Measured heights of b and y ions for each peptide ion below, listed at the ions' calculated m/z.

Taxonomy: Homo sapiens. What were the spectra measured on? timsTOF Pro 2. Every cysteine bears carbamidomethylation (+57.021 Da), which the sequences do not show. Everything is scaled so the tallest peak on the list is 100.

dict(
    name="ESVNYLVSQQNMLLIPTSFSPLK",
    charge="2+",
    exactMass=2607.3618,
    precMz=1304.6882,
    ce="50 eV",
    data=[(357.250, 89, "y3"), (444.282, 32, "y4"), (593.257, 43, "b5"), (678.382, 57, "y6"), (706.341, 49, "b6"), (805.409, 60, "b7"), (876.483, 100, "y8"), (892.441, 14, "b8"), (989.567, 29, "y9"), (1020.500, 56, "b9"), (1102.651, 58, "y10"), (1148.558, 93, "b10"), (1215.735, 38, "y11"), (1262.601, 14, "b11"), (1393.642, 54, "b12"), (1506.726, 14, "b13"), (1619.810, 31, "b14")]
)

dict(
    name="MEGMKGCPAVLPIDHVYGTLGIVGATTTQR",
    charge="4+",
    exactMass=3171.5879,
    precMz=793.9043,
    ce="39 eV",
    data=[(261.090, 27, "b2"), (303.178, 19, "y2"), (318.112, 10, "b3"), (404.225, 20, "y3"), (449.152, 5, "b4"), (481.698, 62, "b9++"), (505.273, 21, "y4"), (531.232, 24, "b10++"), (587.775, 5, "b11++"), (606.321, 52, "y5"), (634.269, 18, "b6"), (677.358, 11, "y6"), (734.379, 100, "y7"), (794.299, 13, "b7"), (833.448, 29, "y8"), (949.952, 19, "b17++"), (962.389, 5, "b9"), (1003.553, 35, "y10"), (1028.986, 32, "b19++"), (1061.458, 9, "b10"), (1114.039, 16, "b21++"), (1170.581, 16, "b22++"), (1174.542, 10, "b11"), (1248.626, 5, "b24++")]
)

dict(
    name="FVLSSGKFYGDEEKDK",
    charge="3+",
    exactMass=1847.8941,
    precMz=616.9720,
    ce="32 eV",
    data=[(247.144, 27, "b2"), (262.140, 32, "y2"), (360.228, 59, "b3"), (519.277, 24, "y4"), (629.801, 50, "y10++"), (648.320, 12, "y5"), (658.312, 13, "y11++"), (701.828, 16, "y12++"), (719.409, 13, "b7"), (730.341, 11, "b13++"), (745.344, 28, "y13++"), (801.886, 100, "y14++"), (820.368, 53, "y7"), (851.420, 74, "y15++"), (866.477, 90, "b8"), (983.432, 48, "y8"), (1130.500, 46, "y9"), (1315.616, 11, "y11")]
)

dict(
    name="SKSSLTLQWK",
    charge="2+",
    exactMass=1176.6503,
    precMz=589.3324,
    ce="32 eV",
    data=[(333.192, 41, "y2"), (390.198, 33, "b4"), (461.251, 17, "y3"), (574.335, 16, "y4"), (675.382, 60, "y5"), (717.414, 36, "b7"), (875.499, 16, "y7"), (962.531, 100, "y8")]
)